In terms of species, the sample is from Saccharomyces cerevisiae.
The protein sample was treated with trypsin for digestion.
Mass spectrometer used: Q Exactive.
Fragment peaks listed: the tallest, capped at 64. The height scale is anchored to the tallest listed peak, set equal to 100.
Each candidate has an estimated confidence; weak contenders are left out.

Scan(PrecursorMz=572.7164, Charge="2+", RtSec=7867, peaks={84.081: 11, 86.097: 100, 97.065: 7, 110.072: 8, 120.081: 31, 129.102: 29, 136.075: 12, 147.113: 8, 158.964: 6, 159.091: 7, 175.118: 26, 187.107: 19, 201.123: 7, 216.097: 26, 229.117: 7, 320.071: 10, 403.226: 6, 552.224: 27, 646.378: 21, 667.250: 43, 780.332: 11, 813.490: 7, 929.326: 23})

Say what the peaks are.
y1 +R at 175.12, y3 +LD at 403.23, y4 +C(mmts) at 552.22, y5 +D at 667.25, y6 +L at 780.33, y7 +C(mmts) at 929.33, b2 +TN at 216.10, LD-CO internal at 201.12, LD internal at 229.12, Imm-L/I at 86.10

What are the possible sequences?
TNC(mmts)LDC(mmts)LDR (prob. 0.99)